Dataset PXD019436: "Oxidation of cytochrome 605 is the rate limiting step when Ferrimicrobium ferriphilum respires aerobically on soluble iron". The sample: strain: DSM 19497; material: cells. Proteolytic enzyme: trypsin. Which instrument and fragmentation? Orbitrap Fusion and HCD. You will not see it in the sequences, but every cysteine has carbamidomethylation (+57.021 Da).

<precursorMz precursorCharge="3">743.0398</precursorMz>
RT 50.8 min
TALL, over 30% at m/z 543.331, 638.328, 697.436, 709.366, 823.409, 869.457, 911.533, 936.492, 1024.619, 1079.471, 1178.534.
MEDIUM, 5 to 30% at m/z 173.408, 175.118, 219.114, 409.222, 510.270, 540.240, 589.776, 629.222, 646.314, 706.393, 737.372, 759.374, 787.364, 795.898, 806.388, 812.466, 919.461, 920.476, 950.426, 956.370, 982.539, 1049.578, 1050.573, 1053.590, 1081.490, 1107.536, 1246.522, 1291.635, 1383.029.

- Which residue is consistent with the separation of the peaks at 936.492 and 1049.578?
  The gap comes to 113.086. The residue that fits is leucine or isoleucine (L/I), residue mass 113.084.

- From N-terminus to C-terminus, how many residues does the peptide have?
  20 residues.

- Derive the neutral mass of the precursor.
  The value is 2226.098 Da, the product of (m/z − 1.00728) and 3.

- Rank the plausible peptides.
  APEGFDGLYEVLLNAQTYAR
How sure: 99%
Close rivals: none

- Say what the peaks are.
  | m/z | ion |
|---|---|
| 175.118 | y1 |
| 409.222 | y3 |
| 510.270 | y4 |
| 638.328 | y5 |
| 709.366 | y6 |
| 737.372 | precursor-NH3 3+ |
| 759.374 | a8 |
| 787.364 | b8 |
| 806.388 | y7-NH3 |
| 823.409 | y7 |
| 919.461 | y8-NH3 |
| 936.492 | y8 |
| 950.426 | b9 |
| 1049.578 | y9 |
| 1050.573 | y9 M+1 |
| 1079.471 | b10 |
| 1178.534 | b11 |
| 1291.635 | b12 |

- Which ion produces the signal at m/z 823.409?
  Peak m/z 823.409 -> y7: the last 7 residues (NAQTYAR), charge 1+.